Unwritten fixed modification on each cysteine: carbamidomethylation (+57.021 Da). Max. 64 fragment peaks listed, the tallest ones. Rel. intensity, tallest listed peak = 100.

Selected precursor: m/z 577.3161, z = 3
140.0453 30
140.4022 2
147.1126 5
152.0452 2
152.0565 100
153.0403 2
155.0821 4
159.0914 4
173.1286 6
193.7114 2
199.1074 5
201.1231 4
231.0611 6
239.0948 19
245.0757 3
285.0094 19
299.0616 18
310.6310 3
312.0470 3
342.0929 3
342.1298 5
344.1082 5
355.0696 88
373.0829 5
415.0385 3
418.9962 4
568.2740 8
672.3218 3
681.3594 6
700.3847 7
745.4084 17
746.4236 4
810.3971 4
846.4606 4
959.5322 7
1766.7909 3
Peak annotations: 147.1126 y1 +K, 745.4084 y7, 846.4606 y8 +T, 959.5322 y9 +L, 201.1231 b2 +LS, 672.3218 b7, 173.1286 a2
Top candidate: LSSGQQAVLTPTAITDK
Confidence in the match: 90%
Formula: C74H128N20O27
Calculated monoisotopic mass: 1728.9258 Da
Backbone bonds with an ion: 6 of 16
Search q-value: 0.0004
Organism: Caenorhabditis elegans

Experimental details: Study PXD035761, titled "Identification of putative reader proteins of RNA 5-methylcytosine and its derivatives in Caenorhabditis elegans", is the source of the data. The analysed material came from Caenorhabditis elegans. RNA pulldown study to find proteins that read 5-methylcytosine (m5C) and its oxidised derivatives (hm5C, hm5Cm, f5C) in C. elegans. Biotinylated RNA baits carrying modified cytosines in single-strand, double-strand and loop contexts were incubated with whole-worm lysates from gravid adults, with beads-only and unmodified-C baits as controls, in biological triplicate. Digestion of the proteins employed trypsin. Instrument for these spectra: Q Exactive. Multiply charged fragments may be listed at their singly charged m/z, since the data were charge-deconvoluted.